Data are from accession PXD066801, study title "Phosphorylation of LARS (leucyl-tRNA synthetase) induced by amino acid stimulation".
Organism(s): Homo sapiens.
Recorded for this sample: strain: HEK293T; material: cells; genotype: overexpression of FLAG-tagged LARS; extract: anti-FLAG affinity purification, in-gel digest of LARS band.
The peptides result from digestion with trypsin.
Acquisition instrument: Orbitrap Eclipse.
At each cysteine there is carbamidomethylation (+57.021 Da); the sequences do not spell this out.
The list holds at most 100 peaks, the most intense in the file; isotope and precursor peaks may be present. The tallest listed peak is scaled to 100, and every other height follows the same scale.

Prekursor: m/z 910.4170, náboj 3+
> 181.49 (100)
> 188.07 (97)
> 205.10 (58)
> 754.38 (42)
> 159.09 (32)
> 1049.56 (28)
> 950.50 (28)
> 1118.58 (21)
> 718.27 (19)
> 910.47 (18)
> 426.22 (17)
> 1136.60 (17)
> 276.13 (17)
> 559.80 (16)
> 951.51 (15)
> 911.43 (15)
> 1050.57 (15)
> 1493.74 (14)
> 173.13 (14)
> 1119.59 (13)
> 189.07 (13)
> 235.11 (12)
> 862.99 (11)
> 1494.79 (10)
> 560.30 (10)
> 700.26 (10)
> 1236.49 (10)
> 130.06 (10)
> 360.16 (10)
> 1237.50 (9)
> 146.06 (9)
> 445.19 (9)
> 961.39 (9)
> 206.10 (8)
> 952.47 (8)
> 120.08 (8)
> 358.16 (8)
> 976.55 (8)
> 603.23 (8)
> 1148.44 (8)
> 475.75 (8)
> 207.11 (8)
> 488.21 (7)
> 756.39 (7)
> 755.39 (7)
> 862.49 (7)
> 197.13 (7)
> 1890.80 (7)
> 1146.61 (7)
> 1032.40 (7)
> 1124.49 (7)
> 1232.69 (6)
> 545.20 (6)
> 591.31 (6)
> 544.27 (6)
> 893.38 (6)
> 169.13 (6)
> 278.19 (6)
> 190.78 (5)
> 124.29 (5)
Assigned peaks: 205.10 [y1 +W], 276.13 [y2 +A], 1236.49 [y10], 235.11 [b2 +SF], 591.31 [b5 +IKD], 754.38 [b6 +Y], 426.22 [b7^2+ +P], 950.50 [b8 +V], 475.75 [b8^2+], 1049.56 [b9 +V], 1136.60 [b10 +S], 1493.74 [b13 +IED], 1118.58 [b10-H2O], 559.80 [b10-H2O^2+], 207.11 [a2], 169.13 [int. PV-CO], 197.13 [int. PV], 358.16 [int. IED], 360.16 [int. DPF], 445.19 [int. SIED], 488.21 [int. PFDQ], 545.20 [int. QDDW], 718.27 [int. PFDQDD], 120.08 [immonium F], 159.09 [immonium W], 206.10 [y1 isotope], 560.30 [b10-H2O^2+ isotope], 755.39 [b6 isotope], 1050.57 [b9 isotope], 1119.59 [b10-H2O isotope], 1237.50 [y10 isotope]
Top hit: SFIKDYPVVSIEDPFDQDDWGAW [highly likely, 90%]
Modifications: none
Molecular formula: C128H173N27O40
Monoisotopic mass: 2728.2333 Da
Precursor mass error: -1.5 ppm
Bonds covered: 10 of 22
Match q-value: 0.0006
Source protein: Alpha-enolase (ENO1, P06733)
Organism: Homo sapiens
Termini: one end was not made by the enzyme
Order taken from the database: S1-F2, I3-D5, I11-D13, P14-G21